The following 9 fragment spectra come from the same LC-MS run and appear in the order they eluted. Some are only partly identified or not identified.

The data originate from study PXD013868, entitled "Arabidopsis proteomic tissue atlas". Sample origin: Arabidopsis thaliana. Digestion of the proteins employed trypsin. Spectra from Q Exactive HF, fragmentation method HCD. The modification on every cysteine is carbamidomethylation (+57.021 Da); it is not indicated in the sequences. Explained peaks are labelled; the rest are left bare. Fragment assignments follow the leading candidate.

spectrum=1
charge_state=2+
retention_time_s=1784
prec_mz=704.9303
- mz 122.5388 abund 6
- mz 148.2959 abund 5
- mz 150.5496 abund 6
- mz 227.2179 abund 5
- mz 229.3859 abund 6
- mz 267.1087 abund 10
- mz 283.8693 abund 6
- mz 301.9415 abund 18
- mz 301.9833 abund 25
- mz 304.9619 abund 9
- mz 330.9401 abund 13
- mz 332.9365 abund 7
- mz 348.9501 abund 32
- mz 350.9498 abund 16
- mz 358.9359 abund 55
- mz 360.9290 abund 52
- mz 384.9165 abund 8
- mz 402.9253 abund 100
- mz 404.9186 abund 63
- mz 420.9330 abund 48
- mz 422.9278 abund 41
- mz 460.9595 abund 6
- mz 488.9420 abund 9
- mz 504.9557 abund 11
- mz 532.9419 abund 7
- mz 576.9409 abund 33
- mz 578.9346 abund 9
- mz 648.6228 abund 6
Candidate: unassigned
Precursor neutral mass: 1407.846 Da

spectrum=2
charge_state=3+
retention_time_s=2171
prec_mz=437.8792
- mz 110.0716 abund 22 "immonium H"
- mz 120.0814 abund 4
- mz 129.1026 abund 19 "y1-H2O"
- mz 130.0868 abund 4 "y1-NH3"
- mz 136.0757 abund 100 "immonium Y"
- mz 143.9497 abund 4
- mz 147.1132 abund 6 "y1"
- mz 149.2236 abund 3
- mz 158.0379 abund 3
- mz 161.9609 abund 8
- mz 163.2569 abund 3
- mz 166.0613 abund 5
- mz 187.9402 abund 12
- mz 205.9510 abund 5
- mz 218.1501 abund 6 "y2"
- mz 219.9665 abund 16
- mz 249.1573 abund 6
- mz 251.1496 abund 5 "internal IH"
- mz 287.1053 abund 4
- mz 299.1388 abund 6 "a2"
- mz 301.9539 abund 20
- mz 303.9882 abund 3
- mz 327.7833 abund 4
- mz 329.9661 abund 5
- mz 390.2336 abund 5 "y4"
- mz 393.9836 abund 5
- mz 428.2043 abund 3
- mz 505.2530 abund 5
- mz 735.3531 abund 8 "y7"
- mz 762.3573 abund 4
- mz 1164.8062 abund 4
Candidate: YYIHTEDTAAK (fairly high, 95%)
Modifications: none | Precursor mass error: +1.1 ppm | Bonds covered: 4 of 10 | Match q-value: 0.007 | Protein: Alkaline ceramidase (ACER, Q94IB9) | Precursor neutral mass: 1310.616 Da

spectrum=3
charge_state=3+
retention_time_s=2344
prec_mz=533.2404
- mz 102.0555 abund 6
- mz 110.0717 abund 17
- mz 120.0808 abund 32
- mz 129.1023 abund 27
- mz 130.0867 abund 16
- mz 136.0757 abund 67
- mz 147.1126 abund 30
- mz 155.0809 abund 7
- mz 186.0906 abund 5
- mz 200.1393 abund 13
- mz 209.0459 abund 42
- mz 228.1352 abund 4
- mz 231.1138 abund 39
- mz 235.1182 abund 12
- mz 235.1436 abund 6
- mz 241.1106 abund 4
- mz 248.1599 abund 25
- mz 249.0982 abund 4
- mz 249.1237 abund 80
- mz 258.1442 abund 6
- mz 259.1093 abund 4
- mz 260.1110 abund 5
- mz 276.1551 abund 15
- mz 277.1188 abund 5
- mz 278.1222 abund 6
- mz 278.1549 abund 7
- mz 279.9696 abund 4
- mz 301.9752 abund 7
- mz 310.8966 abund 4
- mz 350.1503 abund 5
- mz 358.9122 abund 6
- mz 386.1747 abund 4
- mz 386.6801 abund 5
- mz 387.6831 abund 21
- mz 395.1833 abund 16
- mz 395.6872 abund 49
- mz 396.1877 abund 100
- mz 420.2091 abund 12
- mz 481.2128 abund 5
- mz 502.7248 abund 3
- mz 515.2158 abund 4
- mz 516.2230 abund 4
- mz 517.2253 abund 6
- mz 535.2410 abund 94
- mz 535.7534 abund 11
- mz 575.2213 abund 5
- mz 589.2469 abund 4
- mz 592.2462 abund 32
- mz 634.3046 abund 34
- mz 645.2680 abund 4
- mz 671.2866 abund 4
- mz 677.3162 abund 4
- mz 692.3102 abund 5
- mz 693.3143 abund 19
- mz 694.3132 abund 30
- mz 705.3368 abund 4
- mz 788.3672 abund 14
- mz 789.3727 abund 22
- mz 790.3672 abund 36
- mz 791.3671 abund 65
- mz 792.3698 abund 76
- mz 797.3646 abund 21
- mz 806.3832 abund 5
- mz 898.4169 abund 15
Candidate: unassigned
Precursor neutral mass: 1596.699 Da

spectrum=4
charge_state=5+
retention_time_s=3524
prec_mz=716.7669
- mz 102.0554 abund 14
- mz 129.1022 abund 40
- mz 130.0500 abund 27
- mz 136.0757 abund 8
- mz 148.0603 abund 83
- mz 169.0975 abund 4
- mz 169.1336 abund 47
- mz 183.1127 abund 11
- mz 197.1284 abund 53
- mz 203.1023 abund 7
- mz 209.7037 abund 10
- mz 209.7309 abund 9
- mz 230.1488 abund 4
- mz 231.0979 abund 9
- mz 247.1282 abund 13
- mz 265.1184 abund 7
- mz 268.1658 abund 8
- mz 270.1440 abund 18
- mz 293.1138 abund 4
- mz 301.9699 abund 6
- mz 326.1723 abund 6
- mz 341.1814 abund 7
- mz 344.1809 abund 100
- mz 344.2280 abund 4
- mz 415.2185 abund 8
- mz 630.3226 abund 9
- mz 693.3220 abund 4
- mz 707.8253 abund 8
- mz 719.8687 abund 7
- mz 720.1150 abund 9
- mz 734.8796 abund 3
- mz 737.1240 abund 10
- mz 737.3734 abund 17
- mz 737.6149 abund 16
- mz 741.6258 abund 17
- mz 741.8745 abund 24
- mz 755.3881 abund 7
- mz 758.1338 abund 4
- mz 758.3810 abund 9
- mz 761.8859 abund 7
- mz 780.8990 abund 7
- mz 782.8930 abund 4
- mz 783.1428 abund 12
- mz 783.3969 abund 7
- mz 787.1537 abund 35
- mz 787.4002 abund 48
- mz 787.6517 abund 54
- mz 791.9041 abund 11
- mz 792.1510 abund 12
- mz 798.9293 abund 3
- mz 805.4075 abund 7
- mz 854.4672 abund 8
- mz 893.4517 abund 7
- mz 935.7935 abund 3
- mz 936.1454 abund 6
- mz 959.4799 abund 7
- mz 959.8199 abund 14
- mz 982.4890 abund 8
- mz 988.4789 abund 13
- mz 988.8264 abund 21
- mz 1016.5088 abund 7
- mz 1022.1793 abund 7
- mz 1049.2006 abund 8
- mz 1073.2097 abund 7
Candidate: unassigned
Precursor neutral mass: 3578.798 Da

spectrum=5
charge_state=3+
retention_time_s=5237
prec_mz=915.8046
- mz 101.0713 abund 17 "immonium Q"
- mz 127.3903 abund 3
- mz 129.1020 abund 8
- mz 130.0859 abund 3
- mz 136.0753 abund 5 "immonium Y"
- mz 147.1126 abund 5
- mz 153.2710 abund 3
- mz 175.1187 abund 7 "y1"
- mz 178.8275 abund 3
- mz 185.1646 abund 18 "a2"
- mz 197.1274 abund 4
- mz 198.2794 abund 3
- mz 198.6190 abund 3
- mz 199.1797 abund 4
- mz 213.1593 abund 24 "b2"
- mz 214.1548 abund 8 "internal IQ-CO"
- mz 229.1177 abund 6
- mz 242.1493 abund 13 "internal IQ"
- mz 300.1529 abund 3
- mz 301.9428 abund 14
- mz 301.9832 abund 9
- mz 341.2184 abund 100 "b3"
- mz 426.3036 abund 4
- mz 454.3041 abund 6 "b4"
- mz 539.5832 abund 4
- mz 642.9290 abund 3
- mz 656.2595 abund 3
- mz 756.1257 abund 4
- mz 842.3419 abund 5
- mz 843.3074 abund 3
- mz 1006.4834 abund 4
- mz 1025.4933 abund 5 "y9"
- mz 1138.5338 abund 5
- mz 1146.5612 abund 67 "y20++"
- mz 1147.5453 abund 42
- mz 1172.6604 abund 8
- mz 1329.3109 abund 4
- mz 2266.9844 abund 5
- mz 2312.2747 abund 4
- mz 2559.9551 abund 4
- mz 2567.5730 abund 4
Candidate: VIQIPPPRPLCASQYALANYACSR (low, 60%)
Precursor neutral mass: 2744.392 Da

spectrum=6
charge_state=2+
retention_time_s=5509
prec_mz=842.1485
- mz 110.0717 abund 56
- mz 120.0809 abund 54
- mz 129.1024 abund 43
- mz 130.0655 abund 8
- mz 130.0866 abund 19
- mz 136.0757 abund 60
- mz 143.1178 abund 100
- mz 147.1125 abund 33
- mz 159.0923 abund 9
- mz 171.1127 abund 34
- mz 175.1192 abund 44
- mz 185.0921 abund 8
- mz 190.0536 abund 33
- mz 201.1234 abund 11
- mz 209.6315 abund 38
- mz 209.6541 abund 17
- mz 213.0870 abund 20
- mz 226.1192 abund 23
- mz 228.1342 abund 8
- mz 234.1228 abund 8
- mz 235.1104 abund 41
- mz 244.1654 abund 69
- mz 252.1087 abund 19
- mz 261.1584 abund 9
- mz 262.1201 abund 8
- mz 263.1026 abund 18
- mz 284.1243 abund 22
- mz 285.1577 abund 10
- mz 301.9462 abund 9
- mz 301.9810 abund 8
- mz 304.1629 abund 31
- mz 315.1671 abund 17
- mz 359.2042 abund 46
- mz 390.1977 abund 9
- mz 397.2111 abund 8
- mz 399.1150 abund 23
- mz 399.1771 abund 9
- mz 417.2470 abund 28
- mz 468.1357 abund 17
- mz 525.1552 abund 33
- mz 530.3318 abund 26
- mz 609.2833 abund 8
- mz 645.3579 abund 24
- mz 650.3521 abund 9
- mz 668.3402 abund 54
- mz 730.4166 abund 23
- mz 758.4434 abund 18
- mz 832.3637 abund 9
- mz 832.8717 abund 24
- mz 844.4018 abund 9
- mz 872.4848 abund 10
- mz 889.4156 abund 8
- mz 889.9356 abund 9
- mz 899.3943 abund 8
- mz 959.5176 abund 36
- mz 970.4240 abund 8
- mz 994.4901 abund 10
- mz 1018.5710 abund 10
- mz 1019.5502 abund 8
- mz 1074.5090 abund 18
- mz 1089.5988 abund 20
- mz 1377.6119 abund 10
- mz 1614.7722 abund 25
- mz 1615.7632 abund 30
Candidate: no peptide assigned
Precursor neutral mass: 1682.282 Da

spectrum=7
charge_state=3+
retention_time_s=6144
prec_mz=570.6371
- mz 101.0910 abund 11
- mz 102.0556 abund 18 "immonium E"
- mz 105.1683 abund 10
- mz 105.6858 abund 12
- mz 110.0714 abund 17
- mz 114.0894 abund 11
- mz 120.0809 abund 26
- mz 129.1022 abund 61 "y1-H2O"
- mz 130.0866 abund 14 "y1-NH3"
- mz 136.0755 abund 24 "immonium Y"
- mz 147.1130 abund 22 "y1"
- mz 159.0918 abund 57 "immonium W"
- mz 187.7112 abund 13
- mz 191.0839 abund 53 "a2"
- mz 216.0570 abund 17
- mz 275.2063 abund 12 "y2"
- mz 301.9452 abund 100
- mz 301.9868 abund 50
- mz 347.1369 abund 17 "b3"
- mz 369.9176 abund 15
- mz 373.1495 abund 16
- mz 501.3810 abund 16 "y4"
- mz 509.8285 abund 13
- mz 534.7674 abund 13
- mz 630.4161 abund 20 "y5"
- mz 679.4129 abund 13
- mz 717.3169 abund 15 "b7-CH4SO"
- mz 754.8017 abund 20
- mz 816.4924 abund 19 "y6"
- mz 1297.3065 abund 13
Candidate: M[Oxidation]AQYAAELWELLKK (fairly high, 90%)
Modifications: oxidation on M1 | Precursor mass error: +2.1 ppm | Bonds covered: 6 of 13 | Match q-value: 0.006 | Precursor neutral mass: 1708.889 Da

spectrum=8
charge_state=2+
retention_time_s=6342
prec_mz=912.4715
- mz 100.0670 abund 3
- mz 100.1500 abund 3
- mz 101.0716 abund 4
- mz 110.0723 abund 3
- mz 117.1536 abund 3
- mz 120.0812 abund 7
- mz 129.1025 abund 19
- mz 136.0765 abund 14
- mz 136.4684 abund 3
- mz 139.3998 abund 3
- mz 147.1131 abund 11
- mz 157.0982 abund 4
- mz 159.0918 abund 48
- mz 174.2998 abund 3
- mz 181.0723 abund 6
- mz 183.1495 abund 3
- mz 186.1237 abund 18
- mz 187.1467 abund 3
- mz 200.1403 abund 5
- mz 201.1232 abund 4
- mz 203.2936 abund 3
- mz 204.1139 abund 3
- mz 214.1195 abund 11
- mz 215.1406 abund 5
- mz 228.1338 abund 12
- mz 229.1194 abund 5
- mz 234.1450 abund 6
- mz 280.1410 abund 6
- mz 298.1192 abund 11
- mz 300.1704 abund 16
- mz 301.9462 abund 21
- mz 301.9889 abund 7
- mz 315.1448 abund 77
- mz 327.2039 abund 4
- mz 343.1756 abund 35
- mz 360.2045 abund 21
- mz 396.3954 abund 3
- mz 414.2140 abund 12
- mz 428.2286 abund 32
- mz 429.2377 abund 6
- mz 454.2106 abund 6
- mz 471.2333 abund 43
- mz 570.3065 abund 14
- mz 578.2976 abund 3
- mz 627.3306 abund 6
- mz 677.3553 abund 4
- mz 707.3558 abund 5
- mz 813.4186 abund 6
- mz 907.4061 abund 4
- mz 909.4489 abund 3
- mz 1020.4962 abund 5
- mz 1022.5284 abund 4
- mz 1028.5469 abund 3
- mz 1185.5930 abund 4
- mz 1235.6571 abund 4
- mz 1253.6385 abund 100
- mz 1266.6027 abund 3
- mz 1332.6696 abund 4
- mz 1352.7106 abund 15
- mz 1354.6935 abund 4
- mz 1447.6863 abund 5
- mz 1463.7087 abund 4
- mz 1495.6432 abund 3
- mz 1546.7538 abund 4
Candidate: not identified
Precursor neutral mass: 1822.928 Da

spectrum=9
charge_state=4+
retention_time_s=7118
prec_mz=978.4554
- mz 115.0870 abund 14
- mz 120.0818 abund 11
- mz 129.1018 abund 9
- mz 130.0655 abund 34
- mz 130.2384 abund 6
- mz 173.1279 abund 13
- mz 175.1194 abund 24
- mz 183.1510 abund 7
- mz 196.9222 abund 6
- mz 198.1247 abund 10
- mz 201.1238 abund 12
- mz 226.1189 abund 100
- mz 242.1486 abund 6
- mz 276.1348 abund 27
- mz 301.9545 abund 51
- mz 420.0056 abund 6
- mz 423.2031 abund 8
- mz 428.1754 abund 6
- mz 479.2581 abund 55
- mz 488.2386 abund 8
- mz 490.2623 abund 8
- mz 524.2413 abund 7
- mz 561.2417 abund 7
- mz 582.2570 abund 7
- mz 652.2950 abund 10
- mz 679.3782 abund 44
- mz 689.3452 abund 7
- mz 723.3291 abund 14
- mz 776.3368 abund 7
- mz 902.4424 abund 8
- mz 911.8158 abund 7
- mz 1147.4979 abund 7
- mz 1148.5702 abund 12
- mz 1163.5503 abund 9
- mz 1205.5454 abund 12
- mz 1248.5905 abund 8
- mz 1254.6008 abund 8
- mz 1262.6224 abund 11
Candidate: unknown
Precursor neutral mass: 3909.792 Da